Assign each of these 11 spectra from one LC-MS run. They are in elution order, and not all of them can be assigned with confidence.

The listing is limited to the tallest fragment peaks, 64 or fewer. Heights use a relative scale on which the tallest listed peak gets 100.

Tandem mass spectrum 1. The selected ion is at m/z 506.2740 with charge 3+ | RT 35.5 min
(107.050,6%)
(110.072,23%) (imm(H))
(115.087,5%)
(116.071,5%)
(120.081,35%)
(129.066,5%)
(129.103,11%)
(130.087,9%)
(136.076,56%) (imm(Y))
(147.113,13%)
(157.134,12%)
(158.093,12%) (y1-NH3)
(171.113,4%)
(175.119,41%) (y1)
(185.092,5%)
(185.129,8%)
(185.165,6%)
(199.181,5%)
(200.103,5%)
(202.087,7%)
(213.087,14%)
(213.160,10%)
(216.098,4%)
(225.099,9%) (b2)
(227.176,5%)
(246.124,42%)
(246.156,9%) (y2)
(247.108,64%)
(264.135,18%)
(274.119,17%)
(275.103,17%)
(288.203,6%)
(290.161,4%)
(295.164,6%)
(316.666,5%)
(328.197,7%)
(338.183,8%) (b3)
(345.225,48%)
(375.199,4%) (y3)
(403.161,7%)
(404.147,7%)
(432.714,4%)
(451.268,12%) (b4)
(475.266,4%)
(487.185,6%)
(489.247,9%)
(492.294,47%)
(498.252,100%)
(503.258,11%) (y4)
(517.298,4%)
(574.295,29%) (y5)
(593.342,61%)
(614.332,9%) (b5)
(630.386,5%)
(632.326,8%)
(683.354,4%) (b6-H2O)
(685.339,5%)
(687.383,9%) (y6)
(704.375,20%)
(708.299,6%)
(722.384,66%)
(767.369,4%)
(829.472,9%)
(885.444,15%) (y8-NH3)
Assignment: HSLLYSQIAQEAR at M+1 (confidence 0.99)
Mods: none; Order not fixed by the main ion series: H1-S2, S6-Q7

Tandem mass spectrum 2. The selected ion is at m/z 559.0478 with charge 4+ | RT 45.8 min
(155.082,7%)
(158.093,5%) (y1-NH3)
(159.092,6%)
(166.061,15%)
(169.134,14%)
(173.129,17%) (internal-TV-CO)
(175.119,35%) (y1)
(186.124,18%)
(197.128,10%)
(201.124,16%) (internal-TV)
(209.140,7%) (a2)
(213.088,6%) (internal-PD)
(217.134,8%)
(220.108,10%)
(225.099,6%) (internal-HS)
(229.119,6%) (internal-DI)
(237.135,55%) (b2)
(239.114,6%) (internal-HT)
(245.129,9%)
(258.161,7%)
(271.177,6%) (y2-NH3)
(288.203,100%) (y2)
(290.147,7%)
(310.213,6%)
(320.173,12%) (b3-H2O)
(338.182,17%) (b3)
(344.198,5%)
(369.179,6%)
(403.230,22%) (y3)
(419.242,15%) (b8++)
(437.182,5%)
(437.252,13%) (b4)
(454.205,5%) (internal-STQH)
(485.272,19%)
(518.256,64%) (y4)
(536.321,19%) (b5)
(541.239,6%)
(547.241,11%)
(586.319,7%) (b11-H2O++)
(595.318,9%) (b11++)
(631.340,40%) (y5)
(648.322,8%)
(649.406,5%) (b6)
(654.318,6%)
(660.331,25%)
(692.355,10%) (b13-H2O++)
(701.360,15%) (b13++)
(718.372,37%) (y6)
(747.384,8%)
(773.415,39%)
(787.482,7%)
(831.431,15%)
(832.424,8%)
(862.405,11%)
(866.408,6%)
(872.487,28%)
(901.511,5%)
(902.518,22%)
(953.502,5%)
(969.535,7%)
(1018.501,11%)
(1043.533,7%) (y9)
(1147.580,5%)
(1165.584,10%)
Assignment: VHTVVISTQHSPDISLDDLR at M+1 (confidence 0.99)
Mods: none; Order not fixed by the main ion series: V1-H2, S7-T8, Q9-S11, P12-D13

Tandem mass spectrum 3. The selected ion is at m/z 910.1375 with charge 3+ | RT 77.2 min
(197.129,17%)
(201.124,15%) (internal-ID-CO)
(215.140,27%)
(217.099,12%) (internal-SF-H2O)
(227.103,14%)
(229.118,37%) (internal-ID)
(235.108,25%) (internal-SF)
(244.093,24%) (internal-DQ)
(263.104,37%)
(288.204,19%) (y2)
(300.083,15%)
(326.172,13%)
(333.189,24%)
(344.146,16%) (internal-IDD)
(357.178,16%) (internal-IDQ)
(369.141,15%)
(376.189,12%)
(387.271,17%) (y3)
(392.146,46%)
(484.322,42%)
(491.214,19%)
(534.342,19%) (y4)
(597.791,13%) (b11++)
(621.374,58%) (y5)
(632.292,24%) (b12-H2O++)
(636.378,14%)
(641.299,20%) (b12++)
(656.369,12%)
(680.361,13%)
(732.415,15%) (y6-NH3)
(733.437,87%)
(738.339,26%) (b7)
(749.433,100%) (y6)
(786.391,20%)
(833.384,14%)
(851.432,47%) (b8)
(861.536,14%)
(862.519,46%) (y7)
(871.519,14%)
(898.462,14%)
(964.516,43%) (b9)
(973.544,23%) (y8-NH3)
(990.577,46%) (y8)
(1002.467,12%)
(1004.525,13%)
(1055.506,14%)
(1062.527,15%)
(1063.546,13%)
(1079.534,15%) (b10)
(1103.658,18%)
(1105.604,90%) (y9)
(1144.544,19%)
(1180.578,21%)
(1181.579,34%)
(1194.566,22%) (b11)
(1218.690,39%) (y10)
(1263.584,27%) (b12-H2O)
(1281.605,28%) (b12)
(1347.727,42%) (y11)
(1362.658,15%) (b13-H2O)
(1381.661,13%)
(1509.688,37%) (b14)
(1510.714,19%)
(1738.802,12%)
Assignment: IVSHDEGLIDDSVEIDQIQSFVLR at M+1 (confidence 0.99)
Mods: none; Order not fixed by the main ion series: I1-G7, L23-R24

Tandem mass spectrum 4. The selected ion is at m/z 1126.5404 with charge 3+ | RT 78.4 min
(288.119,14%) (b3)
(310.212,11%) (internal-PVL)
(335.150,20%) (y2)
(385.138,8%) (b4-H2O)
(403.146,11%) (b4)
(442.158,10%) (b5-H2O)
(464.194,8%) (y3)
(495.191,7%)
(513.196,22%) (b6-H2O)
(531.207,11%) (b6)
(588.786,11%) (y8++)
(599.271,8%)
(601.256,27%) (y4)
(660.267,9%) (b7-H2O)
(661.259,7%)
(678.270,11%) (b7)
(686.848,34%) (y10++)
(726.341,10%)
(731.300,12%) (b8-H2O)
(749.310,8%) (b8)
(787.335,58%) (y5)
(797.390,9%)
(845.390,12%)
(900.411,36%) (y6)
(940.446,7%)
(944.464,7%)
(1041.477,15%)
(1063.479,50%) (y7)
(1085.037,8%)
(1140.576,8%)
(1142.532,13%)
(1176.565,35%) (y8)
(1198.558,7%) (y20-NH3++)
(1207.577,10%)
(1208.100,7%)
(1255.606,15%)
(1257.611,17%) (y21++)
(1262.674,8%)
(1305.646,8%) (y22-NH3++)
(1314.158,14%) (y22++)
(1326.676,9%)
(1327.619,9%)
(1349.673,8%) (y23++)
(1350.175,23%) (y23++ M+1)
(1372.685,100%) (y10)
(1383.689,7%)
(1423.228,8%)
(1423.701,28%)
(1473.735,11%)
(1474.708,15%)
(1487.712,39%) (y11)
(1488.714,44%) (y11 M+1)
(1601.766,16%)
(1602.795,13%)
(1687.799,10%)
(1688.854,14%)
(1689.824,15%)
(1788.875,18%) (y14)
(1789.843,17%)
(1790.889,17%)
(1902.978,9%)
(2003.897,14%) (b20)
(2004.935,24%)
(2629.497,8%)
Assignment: TGEDGAFALTGSTHELTSIDPVLYIWHEC[Carbamidomethyl]R at M+2 (confidence 0.99)
Mods: carbamidomethylation on C29; Order not fixed by the main ion series: T1-E3, G5-A6, T10-L16, T17-I19, P21-V22, C29-R30

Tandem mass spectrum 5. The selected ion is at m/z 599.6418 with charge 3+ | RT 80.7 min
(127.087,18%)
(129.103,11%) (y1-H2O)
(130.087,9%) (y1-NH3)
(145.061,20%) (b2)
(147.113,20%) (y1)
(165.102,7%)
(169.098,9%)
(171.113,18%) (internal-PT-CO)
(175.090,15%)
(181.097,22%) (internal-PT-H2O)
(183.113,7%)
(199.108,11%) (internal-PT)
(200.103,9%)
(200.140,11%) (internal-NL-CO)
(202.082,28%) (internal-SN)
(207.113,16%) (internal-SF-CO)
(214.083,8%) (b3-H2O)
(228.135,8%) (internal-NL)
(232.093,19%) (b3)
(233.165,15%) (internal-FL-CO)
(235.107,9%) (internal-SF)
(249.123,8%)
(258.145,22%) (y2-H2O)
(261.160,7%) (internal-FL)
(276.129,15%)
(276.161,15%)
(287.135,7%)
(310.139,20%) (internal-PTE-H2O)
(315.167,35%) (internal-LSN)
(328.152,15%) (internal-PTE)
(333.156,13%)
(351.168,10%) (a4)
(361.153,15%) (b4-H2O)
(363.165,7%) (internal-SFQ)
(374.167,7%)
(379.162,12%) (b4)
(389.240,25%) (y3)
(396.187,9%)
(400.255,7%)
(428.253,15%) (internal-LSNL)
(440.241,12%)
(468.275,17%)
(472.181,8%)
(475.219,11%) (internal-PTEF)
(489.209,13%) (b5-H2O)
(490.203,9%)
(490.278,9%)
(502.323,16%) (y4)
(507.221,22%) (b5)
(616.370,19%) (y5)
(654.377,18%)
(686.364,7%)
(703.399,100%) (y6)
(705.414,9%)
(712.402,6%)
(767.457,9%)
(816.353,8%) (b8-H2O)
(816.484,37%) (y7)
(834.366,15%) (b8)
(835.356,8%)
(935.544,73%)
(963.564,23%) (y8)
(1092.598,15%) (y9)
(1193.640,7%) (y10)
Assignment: SGSFQPTEFLSNLLEK (confidence 0.99)
Mods: none; Error: +2.4 ppm; Order not fixed by the main ion series: S1-G2, L14-E15

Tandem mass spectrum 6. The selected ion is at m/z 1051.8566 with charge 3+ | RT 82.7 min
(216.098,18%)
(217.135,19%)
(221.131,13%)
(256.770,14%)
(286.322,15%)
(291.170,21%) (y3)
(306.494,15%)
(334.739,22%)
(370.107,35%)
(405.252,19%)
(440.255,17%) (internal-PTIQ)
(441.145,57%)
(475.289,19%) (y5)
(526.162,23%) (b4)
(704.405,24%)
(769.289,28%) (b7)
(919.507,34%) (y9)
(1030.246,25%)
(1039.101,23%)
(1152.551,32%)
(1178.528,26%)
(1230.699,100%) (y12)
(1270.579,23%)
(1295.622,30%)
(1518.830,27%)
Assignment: SC[Carbamidomethyl]YDSGVLPTIQQWSEAPTLTETIALGSK at M+1 (confidence 0.60)

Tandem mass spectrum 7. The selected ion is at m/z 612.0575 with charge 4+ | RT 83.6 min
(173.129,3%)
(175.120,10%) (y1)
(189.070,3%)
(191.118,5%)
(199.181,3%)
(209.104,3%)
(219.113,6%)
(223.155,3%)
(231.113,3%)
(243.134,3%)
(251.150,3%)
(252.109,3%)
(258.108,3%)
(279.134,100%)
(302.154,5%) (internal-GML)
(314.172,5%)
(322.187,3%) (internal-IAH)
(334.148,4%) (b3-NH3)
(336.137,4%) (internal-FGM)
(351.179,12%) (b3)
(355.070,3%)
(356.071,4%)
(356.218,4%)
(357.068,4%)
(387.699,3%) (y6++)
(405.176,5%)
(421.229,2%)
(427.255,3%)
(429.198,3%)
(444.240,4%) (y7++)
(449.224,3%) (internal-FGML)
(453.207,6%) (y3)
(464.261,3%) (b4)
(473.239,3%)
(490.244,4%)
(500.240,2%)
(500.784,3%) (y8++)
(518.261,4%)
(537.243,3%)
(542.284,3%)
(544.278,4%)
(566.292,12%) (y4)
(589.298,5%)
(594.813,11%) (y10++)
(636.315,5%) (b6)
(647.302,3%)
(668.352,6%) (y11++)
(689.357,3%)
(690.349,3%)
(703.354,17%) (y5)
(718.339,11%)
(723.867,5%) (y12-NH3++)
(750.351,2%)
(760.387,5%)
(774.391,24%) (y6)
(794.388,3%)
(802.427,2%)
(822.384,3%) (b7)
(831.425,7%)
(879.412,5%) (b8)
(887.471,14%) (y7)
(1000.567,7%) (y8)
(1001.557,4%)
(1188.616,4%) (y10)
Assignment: VNHIGDWGTQFGMLIAHLYDR at M+2 (confidence 0.98)
Mods: none; Order not fixed by the main ion series: V1-H3, G5-D6, T9-Q10, G12-M13, Y19-D20

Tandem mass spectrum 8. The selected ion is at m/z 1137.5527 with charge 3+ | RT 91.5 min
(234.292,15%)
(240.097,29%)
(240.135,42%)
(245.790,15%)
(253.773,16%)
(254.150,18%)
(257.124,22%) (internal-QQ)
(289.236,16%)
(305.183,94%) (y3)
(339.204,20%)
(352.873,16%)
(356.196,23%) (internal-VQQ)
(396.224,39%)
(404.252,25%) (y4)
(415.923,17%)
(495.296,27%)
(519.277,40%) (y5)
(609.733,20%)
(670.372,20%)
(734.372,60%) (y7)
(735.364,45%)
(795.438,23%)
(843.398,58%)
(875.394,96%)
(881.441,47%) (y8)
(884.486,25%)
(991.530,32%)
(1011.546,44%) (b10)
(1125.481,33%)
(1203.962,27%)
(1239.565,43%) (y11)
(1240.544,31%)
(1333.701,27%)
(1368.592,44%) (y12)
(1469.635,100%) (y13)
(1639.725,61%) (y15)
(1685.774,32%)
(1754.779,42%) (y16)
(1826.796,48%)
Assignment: VLNNSEILGAVQQAFADGLTENDEFSQDVSAK at M+1 (confidence 0.75); VLNNSEILGAVQQ[Deamidated]AFADGLTENDEFSQDVSAK (confidence 0.05)

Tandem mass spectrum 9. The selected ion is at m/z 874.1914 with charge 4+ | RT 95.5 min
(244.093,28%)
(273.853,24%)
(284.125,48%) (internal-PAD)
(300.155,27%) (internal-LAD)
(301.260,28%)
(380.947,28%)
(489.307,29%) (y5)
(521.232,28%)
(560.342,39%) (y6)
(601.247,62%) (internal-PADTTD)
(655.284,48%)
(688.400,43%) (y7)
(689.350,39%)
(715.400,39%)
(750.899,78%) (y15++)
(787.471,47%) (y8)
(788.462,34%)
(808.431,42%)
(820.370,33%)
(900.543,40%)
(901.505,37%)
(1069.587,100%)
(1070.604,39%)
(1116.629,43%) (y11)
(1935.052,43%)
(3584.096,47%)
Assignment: STPEQGFNVTLEYNLADLPADTTDLVQAASALK at M+1 (confidence 0.35); STPEQ[Deamidated]GFNVTLEYNLADLPADTTDLVQAASALK (confidence 0.15); STPEQGFNVTLEYN[Deamidated]LADLPADTTDLVQAASALK (confidence 0.05)

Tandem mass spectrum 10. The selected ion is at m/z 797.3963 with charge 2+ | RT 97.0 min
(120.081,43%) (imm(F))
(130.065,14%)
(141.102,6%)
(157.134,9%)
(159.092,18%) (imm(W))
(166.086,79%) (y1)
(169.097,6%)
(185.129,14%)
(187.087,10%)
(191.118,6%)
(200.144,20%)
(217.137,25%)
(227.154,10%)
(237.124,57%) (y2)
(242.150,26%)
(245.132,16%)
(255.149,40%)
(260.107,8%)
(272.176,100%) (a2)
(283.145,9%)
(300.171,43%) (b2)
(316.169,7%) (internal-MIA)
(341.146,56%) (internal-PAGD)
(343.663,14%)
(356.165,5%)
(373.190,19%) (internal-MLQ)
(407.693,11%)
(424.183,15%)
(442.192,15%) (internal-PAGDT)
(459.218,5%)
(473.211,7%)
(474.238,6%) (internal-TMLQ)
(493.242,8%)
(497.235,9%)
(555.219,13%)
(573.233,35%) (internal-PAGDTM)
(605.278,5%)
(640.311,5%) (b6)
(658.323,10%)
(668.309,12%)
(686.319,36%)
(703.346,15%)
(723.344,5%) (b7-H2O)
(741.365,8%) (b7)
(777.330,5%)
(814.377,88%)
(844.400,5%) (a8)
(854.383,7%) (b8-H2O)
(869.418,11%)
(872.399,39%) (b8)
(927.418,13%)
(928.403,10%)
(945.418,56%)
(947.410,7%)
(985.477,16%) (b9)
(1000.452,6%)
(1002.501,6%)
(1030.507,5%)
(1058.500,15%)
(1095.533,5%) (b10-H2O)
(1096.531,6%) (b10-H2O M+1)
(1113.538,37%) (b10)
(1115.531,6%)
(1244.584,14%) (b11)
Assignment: WLPAGDTMLQMIAF (confidence 0.99)
Mods: none; Error: +3.1 ppm; Order not fixed by the main ion series: W1-L2, P3-D6

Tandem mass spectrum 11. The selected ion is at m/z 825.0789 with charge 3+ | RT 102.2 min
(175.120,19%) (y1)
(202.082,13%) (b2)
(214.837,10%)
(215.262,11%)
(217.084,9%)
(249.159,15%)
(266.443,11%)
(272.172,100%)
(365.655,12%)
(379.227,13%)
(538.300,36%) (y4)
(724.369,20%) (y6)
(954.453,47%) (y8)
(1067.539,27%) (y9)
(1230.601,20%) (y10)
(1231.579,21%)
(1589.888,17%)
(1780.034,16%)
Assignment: SNANQIVAEMLAYLETADYSIR at M+1 (confidence 0.90)
Mods: none; Order not fixed by the main ion series: S1-N2, A3-A12, E15-T16, A17-D18, Y19-I21

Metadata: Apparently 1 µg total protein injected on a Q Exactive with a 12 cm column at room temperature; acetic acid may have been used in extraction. Enzyme used for proteolysis: trypsin. Fragmentation technique: HCD.